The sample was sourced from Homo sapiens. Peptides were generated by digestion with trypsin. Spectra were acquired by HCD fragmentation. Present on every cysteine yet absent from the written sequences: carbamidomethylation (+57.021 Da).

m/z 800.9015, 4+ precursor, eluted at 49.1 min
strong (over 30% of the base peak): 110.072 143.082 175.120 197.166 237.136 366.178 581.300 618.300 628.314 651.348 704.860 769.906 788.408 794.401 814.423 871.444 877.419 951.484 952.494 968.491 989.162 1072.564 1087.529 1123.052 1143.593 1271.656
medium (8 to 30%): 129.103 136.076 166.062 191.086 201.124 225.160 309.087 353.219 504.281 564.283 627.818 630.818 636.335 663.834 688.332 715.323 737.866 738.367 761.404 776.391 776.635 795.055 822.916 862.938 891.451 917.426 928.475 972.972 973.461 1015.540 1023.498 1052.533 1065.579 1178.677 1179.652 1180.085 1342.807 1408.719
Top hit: VHEFAMKLAGATYMEIHQAGGGIHFTVER
P(correct): 0.99
Elemental formula: C143H218N40O40S2; Protein match: Probable imidazolonepropionase (AMDHD1, Q96NU7); Species: Homo sapiens
Assigned peaks: 175.120 is y1+, 504.281 is y4+, 651.348 is y5+, 788.408 is y6+, 1015.540 is y9+, 1072.564 is y10+, 1143.593 is y11+, 1271.656 is y12+, 636.335 is y12++, 1408.719 is y13+, 704.860 is y13++, 761.404 is y14++, 891.451 is y16++, 972.972 is y17++, 1023.498 is y18++, 1087.529 is y20++, 1123.052 is y21++, 237.136 is b2+, 366.178 is b3+, 715.323 is b6+, 627.818 is y12-NH3++, 110.072 is imm H, 136.076 is imm Y